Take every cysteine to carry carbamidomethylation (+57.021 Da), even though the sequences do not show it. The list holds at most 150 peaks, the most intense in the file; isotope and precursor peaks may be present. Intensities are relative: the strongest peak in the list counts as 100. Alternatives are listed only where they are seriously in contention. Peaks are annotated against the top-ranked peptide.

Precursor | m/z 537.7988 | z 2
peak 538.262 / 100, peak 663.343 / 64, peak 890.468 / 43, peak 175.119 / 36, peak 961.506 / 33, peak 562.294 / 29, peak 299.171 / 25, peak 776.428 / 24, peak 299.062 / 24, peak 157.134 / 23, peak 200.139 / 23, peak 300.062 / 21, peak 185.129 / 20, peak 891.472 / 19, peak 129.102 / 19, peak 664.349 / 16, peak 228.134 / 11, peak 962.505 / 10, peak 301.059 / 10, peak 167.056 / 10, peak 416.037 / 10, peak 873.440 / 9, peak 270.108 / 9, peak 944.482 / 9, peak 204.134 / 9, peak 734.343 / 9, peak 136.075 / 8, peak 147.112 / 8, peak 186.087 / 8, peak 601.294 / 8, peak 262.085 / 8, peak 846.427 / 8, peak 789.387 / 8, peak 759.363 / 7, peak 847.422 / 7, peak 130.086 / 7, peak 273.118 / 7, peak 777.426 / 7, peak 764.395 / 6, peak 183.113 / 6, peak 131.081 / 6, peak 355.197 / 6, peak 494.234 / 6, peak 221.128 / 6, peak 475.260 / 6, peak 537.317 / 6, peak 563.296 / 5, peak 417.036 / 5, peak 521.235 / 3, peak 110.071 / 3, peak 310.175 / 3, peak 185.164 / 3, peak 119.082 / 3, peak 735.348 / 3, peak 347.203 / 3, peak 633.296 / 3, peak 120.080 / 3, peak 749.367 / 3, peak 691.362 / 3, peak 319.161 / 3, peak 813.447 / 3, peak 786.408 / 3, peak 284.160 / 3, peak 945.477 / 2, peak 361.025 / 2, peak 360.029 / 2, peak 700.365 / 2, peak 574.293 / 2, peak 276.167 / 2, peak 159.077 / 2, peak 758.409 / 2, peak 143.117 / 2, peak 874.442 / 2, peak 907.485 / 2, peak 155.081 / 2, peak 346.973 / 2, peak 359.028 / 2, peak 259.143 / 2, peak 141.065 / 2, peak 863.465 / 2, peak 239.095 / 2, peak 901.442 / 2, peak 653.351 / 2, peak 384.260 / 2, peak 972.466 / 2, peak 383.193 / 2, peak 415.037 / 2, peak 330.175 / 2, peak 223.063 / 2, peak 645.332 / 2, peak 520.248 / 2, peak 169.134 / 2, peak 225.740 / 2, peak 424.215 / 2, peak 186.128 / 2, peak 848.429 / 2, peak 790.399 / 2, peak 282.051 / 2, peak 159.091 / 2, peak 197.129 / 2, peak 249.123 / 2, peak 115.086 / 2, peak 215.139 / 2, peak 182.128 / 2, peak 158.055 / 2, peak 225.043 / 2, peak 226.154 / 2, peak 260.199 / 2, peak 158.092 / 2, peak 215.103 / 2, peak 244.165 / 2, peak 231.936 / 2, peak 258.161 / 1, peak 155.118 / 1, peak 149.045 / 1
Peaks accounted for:
ion	m/z
y1 +R	175.119
y2 +T	276.167
y3 +A	347.203
y4 +Q	475.260
y5 +S	562.294
y6 +T	663.343
y7 +L	776.428
y8 +N	890.468
y9 +A	961.506
b2 +IA	185.129
b3 +N	299.171
y1-NH3	158.092
y2-NH3	259.143
y3-NH3	330.175
y6-H2O	645.332
y7-H2O	758.409
y8-NH3	873.440
y9-NH3	944.482
a2	157.134
int(AN)	186.087
int(LT-H2O)	197.129
int(NL-CO)	200.139
int(LT)	215.139
int(NL)	228.134
y5+i	563.296
y6+i	664.349
y7+i	777.426
y8-NH3+i	874.442
y8+i	891.472
y9-NH3+i	945.477
y9+i	962.505
Rank 1: IANLTSQATR 99%
Modified residues: none
Error: +0.1 ppm
Explained intensity: 49%
Cleavages seen: 9 of 9
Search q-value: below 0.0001
Measured neutral mass: 1073.583 Da

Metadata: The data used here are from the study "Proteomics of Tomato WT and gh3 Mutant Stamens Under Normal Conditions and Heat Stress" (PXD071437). The biological material was derived from Solanum lycopersicum. Proteomes of tomato Micro-Tom wild type and gh3 mutant stamens are compared. Stamens from 10 mm buds were sampled under normal conditions and after 5 days of heat stress. The design tests genotype and heat effects. The sample: strain: Micro-Tom; material: stamens from 10 mm floral buds. The digestion used trypsin. Spectrometer: Q Exactive.